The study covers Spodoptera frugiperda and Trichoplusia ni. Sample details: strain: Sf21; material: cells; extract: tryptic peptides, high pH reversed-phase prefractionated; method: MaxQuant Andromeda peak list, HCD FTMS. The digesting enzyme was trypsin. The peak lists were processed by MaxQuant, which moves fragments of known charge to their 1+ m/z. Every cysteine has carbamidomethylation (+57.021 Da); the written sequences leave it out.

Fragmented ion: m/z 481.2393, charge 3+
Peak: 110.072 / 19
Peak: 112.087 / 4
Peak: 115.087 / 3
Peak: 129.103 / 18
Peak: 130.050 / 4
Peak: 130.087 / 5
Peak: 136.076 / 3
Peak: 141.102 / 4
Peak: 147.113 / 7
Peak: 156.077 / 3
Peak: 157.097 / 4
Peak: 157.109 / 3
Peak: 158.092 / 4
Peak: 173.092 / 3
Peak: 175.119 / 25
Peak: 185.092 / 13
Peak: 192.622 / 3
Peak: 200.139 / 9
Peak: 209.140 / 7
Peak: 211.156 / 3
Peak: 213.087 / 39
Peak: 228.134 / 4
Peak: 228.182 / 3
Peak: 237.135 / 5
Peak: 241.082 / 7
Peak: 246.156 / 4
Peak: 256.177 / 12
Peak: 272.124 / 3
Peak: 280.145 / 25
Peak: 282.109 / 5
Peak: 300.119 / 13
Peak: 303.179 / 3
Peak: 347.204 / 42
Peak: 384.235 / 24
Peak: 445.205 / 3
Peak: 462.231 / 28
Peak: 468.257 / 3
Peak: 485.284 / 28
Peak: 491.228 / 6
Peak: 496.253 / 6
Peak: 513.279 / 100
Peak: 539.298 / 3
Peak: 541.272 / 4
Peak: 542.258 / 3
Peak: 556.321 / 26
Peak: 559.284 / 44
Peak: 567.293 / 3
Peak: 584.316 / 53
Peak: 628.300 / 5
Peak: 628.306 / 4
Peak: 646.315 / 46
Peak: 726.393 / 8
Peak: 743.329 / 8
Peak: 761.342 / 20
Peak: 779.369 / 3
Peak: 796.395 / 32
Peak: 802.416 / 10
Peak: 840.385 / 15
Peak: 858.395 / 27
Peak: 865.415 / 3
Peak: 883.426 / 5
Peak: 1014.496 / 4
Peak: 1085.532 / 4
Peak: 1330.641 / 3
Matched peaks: 175.119 [y1], 246.156 [y2], 347.204 [y3], 462.231 [y4], 559.284 [y5], 280.145 [y5^2], 646.315 [y6], 761.342 [y7], 858.395 [y8], 256.177 [b2], 384.235 [b3], 192.622 [b3^2], 513.279 [b4], 584.316 [b5], 796.395 [b7], 883.426 [b8], 157.109 [y1-H2O], 158.092 [y1-NH3], 445.205 [y4-NH3], 541.272 [y5-H2O], 542.258 [y5-NH3], 628.306 [y6-H2O], 743.329 [y7-H2O], 840.385 [y8-H2O], 496.253 [b4-NH3], 567.293 [b5-NH3], 779.369 [b7-NH3], 865.415 [b8-H2O], 228.182 [a2], 485.284 [a4], 556.321 [a5], 157.097 [internal SP-CO], 173.092 [internal TA], 185.092 [internal SP], 200.139 [internal VQ-CO], 213.087 [internal PD], 228.134 [internal VQ], 282.109 [internal PDS-H2O], 300.119 [internal PDS], 112.087 [imm R-NH3]
Peptide: RVQEAPDSPDTAR
Estimated confidence: confident, 99%
Modified residues: none | Molecular formula: C58H96N20O23 | Monoisotopic mass: 1440.6957 Da | Bonds covered: 11 of 12 | Stretches of unproven order: R1-V2